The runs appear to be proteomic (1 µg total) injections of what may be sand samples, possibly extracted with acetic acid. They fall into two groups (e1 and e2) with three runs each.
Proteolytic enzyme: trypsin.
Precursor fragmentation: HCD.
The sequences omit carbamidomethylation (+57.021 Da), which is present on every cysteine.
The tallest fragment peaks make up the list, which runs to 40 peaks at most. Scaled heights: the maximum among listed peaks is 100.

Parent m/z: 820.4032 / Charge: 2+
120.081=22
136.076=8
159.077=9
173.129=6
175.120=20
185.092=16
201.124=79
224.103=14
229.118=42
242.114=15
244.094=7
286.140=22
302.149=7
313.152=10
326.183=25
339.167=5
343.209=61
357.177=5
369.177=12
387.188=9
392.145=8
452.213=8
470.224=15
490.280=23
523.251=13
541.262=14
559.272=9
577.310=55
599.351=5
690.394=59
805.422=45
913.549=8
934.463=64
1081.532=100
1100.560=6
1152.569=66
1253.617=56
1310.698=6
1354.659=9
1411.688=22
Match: DLGTTAFEDISFPAR (near certain, 99%)
Elemental formula: C73H110N18O25
Theoretical neutral mass: 1638.7890 Da
Mass error: +1.8 ppm
Bonds covered: 12 of 14
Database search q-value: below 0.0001
Neutral mass: 1638.792 Da
Fragment matches: 175.120 (y1); 343.209 (y3); 490.280 (y4); 577.310 (y5); 690.394 (y6); 805.422 (y7); 934.463 (y8); 1081.532 (y9); 1152.569 (y10); 1253.617 (y11); 1354.659 (y12); 1411.688 (y13); 229.118 (b2); 286.140 (b3); 387.188 (b4); 559.272 (b6); 326.183 (y3-NH3); 369.177 (b4-H2O); 470.224 (b5-H2O); 201.124 (a2); 159.077 (int. GT); 392.145 (int. FED); 120.081 (Imm-F)